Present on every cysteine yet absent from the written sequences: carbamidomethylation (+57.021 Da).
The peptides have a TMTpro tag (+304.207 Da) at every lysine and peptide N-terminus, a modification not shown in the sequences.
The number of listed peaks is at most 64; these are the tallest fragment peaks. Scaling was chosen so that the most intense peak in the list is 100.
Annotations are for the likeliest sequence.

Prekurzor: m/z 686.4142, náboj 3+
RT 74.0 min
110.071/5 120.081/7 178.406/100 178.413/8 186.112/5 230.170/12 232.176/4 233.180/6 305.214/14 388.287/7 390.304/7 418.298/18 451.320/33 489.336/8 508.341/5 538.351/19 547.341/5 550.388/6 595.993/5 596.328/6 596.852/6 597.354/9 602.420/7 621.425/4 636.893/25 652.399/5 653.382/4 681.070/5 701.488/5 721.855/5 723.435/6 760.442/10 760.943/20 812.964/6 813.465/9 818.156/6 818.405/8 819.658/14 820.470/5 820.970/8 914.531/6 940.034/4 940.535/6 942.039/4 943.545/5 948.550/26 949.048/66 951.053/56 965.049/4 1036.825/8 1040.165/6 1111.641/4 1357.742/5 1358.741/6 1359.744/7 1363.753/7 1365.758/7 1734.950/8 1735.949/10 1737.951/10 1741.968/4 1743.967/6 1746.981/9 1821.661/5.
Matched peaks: y1+ +K = 451.320, y2+ +S = 538.351, y12++ = 820.470, b1+ +L = 418.298, b2+ +A = 489.336, b3+ +L = 602.420, b4+ +V = 701.488, a1+ = 390.304, cleaved tag = 305.214, y12++ iso1 = 820.970
Assignment: LALVNNLQIVDSK plus a sodium ion in place of a proton (+21.982 Da), site not determined
Assignment confidence: 0.40
Alternative assignments: none of these (confidence 0.60)
Precursor neutral mass: 2056.221 Da

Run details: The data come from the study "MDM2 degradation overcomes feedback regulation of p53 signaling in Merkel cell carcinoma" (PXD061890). Sample: Homo sapiens. The protease here was trypsin. Mass spectrometer Orbitrap Fusion Lumos, fragmentation HCD.